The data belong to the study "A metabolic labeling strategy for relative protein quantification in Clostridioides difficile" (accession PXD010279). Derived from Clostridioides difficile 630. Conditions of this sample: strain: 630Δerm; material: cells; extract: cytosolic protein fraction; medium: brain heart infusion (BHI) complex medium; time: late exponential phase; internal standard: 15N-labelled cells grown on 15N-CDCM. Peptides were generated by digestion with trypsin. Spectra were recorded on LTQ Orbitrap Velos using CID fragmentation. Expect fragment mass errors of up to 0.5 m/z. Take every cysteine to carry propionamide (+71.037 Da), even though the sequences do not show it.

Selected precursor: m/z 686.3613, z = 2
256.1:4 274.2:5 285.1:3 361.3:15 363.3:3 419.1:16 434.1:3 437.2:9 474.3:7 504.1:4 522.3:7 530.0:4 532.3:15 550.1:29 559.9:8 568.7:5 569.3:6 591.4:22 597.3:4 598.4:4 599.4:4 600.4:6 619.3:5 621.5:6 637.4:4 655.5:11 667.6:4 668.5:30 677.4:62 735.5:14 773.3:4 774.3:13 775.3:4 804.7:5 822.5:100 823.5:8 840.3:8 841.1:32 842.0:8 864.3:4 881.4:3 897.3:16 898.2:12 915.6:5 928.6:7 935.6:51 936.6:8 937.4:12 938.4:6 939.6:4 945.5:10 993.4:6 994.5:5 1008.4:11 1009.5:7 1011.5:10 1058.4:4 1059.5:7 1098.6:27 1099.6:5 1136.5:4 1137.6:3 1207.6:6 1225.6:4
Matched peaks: 361.3: y3+ +TLK, 474.3: y4+ +L, 621.5: y5+ +F, 735.5: y6+ +N, 822.5: y7+ +S, 935.6: y8+ +I, 1098.6: y9+ +Y, 600.4: y10++ +T, 274.2: b3+ +DGT, 437.2: b4+ +Y, 637.4: b6+ +IS, 1011.5: b9+ +NFL, 1225.6: b11+ +TL, 591.4: y10-H2O++, 256.1: b3-H2O+, 419.1: b4-H2O+, 532.3: b5-H2O+, 619.3: b6-H2O+, 881.4: b8-NH3+, 993.4: b9-H2O+, 1207.6: b11-H2O+, 522.3: a5+, 550.1: b5+ or y9++, 677.4: p-H2O++, 823.5: y7+ isotope, 936.6: y8+ isotope, 1099.6: y9+ isotope
Peptide call: DGTYISNFLTLK
Certainty: 0.99
Next best: n/a
Modified residues: none
Formula: C63H98N14O20
Theoretical neutral mass: 1370.7082 Da
Mass error: -0.1 ppm
Intensity explained: 61%
Bonds covered: 9 of 11
Source protein: Alpha-mannosidase (CD630_30120, Q184K1)
Location: 503-514
Organism: Clostridioides difficile
Observed mass: 1370.708 Da